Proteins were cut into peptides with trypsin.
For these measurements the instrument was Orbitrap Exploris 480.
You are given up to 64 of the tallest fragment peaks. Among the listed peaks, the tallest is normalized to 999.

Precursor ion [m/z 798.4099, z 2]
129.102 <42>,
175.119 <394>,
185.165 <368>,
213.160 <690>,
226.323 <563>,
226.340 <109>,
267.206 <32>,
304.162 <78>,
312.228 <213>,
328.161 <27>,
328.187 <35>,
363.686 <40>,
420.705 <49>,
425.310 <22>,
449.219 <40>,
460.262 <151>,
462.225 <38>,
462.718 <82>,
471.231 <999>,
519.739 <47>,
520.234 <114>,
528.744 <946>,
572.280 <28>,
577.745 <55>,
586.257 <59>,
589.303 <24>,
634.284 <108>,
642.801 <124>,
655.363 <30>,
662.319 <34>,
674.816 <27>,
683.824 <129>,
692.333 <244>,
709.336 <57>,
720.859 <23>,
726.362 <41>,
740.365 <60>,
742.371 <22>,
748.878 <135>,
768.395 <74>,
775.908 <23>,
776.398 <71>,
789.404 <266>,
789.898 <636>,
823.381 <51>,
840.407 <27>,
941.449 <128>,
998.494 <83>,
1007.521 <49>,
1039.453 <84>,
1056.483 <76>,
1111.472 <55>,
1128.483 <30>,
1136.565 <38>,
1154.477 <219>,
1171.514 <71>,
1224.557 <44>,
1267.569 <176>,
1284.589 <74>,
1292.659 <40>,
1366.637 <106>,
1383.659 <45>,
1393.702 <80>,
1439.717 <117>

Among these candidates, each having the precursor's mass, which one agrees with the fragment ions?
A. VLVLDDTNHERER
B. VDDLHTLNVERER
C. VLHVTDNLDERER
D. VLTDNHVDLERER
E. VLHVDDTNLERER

A

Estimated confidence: 0.99
Annotation: 175.119 y1 | 185.165 a2 | 213.160 b2 | 304.162 y2 | 312.228 b3 | 328.187 internal-VLD | 420.705 y6++ | 425.310 b4 | 460.262 y3 | 462.225 y7-H2O++ | 462.718 y7-NH3++ | 471.231 y7++ | 519.739 y8-H2O++ | 520.234 y8-NH3++ | 528.744 y8++ | 572.280 y4-NH3 | 577.745 y9-NH3++ | 586.257 y9++ | 589.303 y4 | 634.284 y10-NH3++ | 642.801 y10++ | 655.363 b6 | 683.824 y11-NH3++ | 692.333 y11++ | 709.336 y5-NH3 | 726.362 y5 | 740.365 y12-NH3++ | 748.878 y12++ | 789.404 parent-H2O++ | 789.898 parent-NH3++ | 823.381 y6-NH3 | 840.407 y6 | 941.449 y7 | 1007.521 b9 | 1039.453 y8-NH3 | 1056.483 y8 | 1136.565 b10 | 1154.477 y9-NH3 | 1171.514 y9 | 1267.569 y10-NH3 | 1284.589 y10 | 1292.659 b11 | 1366.637 y11-NH3 | 1383.659 y11